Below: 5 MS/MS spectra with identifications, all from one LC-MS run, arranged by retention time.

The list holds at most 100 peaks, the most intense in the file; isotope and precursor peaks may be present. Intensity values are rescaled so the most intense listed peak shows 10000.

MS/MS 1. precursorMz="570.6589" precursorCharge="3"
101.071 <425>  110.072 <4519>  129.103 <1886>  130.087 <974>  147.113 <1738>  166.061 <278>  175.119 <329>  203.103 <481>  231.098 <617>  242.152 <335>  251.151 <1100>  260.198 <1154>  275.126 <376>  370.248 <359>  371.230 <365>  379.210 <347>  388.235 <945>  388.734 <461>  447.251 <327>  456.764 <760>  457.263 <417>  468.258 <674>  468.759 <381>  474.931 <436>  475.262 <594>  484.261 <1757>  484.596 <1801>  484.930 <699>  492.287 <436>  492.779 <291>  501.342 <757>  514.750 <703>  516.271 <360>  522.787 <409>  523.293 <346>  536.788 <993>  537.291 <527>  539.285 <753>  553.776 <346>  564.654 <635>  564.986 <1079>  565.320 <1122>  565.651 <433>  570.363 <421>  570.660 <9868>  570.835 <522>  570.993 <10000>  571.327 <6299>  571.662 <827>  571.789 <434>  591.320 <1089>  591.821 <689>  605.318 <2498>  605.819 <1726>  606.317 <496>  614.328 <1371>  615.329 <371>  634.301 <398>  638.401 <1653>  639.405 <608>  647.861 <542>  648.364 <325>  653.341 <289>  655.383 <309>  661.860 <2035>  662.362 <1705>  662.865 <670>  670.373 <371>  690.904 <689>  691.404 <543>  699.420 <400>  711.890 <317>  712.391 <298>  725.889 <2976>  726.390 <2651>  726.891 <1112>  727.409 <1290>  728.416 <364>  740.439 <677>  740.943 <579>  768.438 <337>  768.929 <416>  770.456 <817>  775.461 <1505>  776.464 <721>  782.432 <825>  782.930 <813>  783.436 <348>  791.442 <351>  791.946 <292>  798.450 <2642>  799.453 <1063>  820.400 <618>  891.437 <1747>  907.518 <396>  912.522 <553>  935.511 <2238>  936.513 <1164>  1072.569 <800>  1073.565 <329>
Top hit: RTEVAGLAHHHLQLK - confident
Mods: none
Molecular formula: C75H124N26O20
Calculated mass: 1708.9485 Da
Mass error: +3.7 ppm
Bond coverage: 9 of 14
Assignments: immonium Q (101.071); immonium H (110.072); y1-H2O (129.103); y1-NH3 (130.087); y1 (147.113); int TE-CO (203.103); int TE (231.098); int LQ (242.152); int HL (251.151); y2 (260.198); int HH (275.126); y3-H2O (370.248); y3-NH3 (371.230); int HLQ (379.210); y6++ (388.235); y6++ isotope (388.734); y7++ (456.764); y7++ isotope (457.263); b9++ (468.258); b9++ isotope (468.759); y8++ (492.287); y4 (501.342); int HHLQ (516.271); b10++ (536.788); b10++ isotope (537.291); parent-H2O+++ (564.654); parent-NH3+++ (564.986); parent-NH3+++ isotope (565.320); parent-NH3+++ 2nd isotope (565.651); parent+++ (570.660); parent+++ isotope (570.993); parent+++ 2nd isotope (571.327); parent+++ 3rd isotope (571.662); b11++ (605.318); b11++ isotope (605.819); b11++ 2nd isotope (606.317); b6 (614.328); b6 isotope (615.329); y5 (638.401); y5 isotope (639.405); b12-NH3++ (653.341); b12++ (661.860); b12++ isotope (662.362); b12++ 2nd isotope (662.865); a7 (699.420); b13++ (725.889); b13++ isotope (726.390); b13++ 2nd isotope (726.891); b7 (727.409); b7 isotope (728.416); a8 (770.456); y6 (775.461); y6 isotope (776.464); b14++ (782.432); b14++ isotope (782.930); b14++ 2nd isotope (783.436); b8 (798.450); b8 isotope (799.453); a9 (907.518); y7 (912.522); b9 (935.511); b9 isotope (936.513); b10 (1072.569); b10 isotope (1073.565)

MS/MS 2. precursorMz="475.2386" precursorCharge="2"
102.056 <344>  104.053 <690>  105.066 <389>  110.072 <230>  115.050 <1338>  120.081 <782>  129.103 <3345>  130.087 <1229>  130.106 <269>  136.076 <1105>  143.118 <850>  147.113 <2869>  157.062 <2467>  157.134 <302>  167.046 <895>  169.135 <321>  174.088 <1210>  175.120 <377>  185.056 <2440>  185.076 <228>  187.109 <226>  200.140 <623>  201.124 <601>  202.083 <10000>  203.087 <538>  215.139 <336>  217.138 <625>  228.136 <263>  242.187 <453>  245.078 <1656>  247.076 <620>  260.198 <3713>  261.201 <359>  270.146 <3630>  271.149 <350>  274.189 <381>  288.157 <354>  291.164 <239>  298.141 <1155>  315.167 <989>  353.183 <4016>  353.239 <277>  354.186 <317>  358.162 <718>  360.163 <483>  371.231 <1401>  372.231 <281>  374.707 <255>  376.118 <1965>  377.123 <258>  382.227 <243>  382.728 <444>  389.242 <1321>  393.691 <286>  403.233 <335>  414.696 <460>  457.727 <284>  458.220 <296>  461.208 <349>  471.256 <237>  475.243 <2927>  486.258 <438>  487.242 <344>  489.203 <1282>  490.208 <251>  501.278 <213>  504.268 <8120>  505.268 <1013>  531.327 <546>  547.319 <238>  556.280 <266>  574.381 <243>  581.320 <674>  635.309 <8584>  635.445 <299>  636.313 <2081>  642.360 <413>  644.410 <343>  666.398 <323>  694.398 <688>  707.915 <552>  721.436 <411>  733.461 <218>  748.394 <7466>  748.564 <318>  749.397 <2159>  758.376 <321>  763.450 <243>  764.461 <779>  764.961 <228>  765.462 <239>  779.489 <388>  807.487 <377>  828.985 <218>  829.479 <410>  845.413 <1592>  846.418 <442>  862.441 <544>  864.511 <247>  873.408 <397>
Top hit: SNLMDELK - confident
Mods: none
Molecular formula: C39H68N10O15S
Calculated mass: 948.4586 Da
Mass error: +4.2 ppm
Bond coverage: 7 of 7
Assignments: immonium E (102.056); immonium M (104.053); y1-H2O (129.103); y1-NH3 (130.087); y1-H2O isotope (130.106); y1 (147.113); a2 (174.088); b2-NH3 (185.056); int NL-CO (200.140); b2 (202.083); b2 isotope (203.087); int NL (228.136); y2-H2O (242.187); int DE (245.078); int MD (247.076); y2 (260.198); y2 isotope (261.201); b3-NH3 (298.141); b3 (315.167); int DEL (358.162); int LMD (360.163); y3-H2O (371.231); y3-H2O isotope (372.231); int MDE (376.118); int MDE isotope (377.123); y3 (389.242); y4-H2O (486.258); y4-NH3 (487.242); int LMDE (489.203); int LMDE isotope (490.208); y4 (504.268); y4 isotope (505.268); y5 (635.309); y5 isotope (636.313); y6 (748.394); y6 isotope (749.397); y7-NH3 (845.413); y7-NH3 isotope (846.418); y7 (862.441)

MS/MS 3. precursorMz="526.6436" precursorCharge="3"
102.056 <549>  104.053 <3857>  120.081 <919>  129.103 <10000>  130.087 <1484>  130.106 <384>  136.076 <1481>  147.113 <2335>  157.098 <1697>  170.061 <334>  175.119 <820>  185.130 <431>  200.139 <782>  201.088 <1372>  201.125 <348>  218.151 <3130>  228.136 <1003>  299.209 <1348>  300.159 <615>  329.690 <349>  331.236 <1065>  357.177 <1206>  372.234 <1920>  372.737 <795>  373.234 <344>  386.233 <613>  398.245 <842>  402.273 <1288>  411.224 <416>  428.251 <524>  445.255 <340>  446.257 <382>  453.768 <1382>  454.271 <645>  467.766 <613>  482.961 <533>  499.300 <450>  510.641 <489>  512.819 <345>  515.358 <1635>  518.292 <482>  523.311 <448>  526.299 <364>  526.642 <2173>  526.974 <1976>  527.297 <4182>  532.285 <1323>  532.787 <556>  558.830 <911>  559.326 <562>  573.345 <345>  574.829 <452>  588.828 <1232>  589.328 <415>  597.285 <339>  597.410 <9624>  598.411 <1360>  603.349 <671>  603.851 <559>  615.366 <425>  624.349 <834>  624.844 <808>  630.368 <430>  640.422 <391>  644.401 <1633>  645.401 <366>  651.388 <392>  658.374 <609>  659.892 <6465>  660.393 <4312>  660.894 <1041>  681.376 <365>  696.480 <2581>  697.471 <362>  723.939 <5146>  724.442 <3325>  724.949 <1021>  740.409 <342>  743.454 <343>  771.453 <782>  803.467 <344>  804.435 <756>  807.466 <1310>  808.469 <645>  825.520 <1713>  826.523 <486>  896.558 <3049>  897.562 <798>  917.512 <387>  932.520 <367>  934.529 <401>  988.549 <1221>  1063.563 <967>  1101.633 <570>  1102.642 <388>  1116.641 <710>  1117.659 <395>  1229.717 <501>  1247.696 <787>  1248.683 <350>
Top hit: MKIREIYELAIAK - confident
Mods: none
Molecular formula: C72H124N18O19S
Calculated mass: 1576.9011 Da
Mass error: +5.0 ppm
Bond coverage: 11 of 12
Assignments: immonium E (102.056); immonium M (104.053); y1-H2O (129.103); y1-NH3 (130.087); y1-H2O isotope (130.106); immonium Y (136.076); y1 (147.113); y2-H2O (200.139); y2-NH3 (201.125); y2 (218.151); b5++ (329.690); y3 (331.236); b6++ (386.233); y4 (402.273); b7++ (467.766); y12+++ (482.961); y5 (515.358); parent+++ (526.642); parent+++ isotope (526.974); b8++ (532.285); b8++ isotope (532.787); b9++ (588.828); b9++ isotope (589.328); y10++ (603.349); y10++ isotope (603.851); b10++ (624.349); y6 (644.401); y6 isotope (645.401); y11-NH3++ (651.388); b5 (658.374); y11++ (659.892); y11++ isotope (660.393); y11++ 2nd isotope (660.894); y12++ (723.939); y12++ isotope (724.442); y12++ 2nd isotope (724.949); b6 (771.453); y7 (807.466); y7 isotope (808.469); b7 (934.529); b8 (1063.563); b10 (1247.696)

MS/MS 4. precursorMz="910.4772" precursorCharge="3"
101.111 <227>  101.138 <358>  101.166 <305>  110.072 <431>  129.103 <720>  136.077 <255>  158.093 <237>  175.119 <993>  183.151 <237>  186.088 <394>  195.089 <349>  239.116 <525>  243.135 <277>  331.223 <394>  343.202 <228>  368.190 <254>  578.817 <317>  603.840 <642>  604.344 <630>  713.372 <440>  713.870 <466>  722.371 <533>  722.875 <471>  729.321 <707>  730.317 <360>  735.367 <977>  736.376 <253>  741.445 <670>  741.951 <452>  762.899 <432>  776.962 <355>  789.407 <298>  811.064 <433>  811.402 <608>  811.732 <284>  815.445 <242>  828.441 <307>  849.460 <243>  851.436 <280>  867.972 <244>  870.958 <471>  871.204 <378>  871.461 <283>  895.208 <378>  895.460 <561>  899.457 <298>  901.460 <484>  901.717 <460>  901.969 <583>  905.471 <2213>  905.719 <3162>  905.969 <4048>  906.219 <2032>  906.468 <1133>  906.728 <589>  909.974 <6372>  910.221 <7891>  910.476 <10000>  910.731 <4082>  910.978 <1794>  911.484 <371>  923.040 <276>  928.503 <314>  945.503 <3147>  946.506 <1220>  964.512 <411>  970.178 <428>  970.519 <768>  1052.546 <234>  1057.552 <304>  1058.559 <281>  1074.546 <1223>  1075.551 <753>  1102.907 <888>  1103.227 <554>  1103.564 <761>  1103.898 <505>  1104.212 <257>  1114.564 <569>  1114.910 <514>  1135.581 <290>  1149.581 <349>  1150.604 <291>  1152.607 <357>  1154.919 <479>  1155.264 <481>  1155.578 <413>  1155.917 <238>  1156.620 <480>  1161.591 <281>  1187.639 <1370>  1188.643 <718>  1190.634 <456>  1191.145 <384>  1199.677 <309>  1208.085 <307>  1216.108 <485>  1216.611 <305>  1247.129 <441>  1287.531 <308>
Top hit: SKQEKDVIEVEGTVIEPLPNAMFR - fairly confident
Mods: none
Molecular formula: C120H197N31O39S
Calculated mass: 2728.4106 Da
Mass error: -0.3 ppm
Bond coverage: 10 of 23
Assignments: y1-NH3 (158.093); y1 (175.119); y6++ (368.190); b10++ (578.817); b13-H2O++ (713.372); b13-NH3++ (713.870); b13++ (722.371); b13++ isotope (722.875); y6 (735.367); y6 isotope (736.376); b14-H2O++ (762.899); b7 (815.445); b15++ (828.441); y16++ (901.460); y16++ isotope (901.969); parent+++ (910.476); b8 (928.503); y8 (945.503); y8 isotope (946.506); b9 (1057.552); b9 isotope (1058.559); y9 (1074.546); y9 isotope (1075.551); b10 (1156.620); y10 (1187.639); y10 isotope (1188.643)

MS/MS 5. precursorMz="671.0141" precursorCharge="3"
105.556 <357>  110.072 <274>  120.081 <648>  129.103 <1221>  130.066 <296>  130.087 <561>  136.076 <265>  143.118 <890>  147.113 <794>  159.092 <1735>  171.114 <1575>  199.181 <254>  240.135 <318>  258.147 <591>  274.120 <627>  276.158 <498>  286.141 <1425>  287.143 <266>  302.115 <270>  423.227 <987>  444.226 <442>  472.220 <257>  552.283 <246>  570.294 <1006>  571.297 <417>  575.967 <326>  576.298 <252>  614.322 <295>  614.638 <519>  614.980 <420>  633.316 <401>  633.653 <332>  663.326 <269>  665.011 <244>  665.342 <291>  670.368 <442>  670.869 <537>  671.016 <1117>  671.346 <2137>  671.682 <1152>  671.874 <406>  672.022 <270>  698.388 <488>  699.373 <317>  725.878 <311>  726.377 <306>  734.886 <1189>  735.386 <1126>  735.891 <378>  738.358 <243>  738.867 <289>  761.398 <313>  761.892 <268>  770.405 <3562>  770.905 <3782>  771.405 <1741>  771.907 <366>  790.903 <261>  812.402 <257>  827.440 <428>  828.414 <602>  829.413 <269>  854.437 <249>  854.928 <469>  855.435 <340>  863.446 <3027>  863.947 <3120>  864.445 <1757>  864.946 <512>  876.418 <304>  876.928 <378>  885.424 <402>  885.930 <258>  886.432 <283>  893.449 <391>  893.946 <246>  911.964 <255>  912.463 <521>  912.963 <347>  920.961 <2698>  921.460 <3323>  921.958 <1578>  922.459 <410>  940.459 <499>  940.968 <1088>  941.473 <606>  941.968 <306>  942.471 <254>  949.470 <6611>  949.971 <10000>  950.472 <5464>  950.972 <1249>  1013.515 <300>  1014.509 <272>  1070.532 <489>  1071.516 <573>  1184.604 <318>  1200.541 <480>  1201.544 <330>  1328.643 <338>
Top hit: LGDWAERIGWEKFFEK - fairly confident
Mods: none
Molecular formula: C96H135N23O25
Calculated mass: 2009.9999 Da
Mass error: +10.2 ppm
Bond coverage: 14 of 15
Assignments: immonium F (120.081); y1-H2O (129.103); y2-NH3++ (130.066); y1-NH3 (130.087); a2 (143.118); y1 (147.113); immonium W (159.092); b2 (171.114); a3 (258.147); int DW-CO (274.120); y2 (276.158); b3 (286.141); b3 isotope (287.143); int DW (302.115); y3 (423.227); a4 (444.226); b4 (472.220); y4-H2O (552.283); y4 (570.294); y4 isotope (571.297); y13+++ (575.967); y13+++ isotope (576.298); y15+++ (633.316); y15+++ isotope (633.653); parent-H2O+++ (665.011); parent-H2O+++ isotope (665.342); parent+++ (671.016); parent+++ isotope (671.346); parent+++ 2nd isotope (671.682); parent+++ 3rd isotope (672.022); y5 (698.388); y11-H2O++ (725.878); y11-H2O++ isotope (726.377); y11++ (734.886); y11++ isotope (735.386); y11++ 2nd isotope (735.891); y12-H2O++ (761.398); y12++ (770.405); y12++ isotope (770.905); y12++ 2nd isotope (771.405); y12++ 3rd isotope (771.907); y6 (827.440); b7 (828.414); b7 isotope (829.413); y13-H2O++ (854.437); y13-NH3++ (854.928); y13-NH3++ isotope (855.435); y13++ (863.446); y13++ isotope (863.947); y13++ 2nd isotope (864.445); y13++ 3rd isotope (864.946); y14-H2O++ (911.964); y14-NH3++ (912.463); y14-NH3++ isotope (912.963); y14++ (920.961); y14++ isotope (921.460); y14++ 2nd isotope (921.958); y14++ 3rd isotope (922.459); y15-H2O++ (940.459); y15-NH3++ (940.968); y15-NH3++ isotope (941.473); y15-NH3++ 2nd isotope (941.968); y15-NH3++ 3rd isotope (942.471); y15++ (949.470); y15++ isotope (949.971); y15++ 2nd isotope (950.472); y15++ 3rd isotope (950.972); y7 (1013.515); y7 isotope (1014.509); y8 (1070.532); b10 (1184.604)

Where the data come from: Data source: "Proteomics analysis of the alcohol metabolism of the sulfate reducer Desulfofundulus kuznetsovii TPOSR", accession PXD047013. The sample was prepared from Desulfofundulus sp. TPOSR. Experimental condition: strain: TPOSR (DSM 110707); genome: GCF_011393055.1; material: cells; treatment: lactate (20 mM) as electron donor; time: mid-exponential phase. Enzyme used for proteolysis: trypsin. These are HCD spectra acquired on Orbitrap Exploris 480.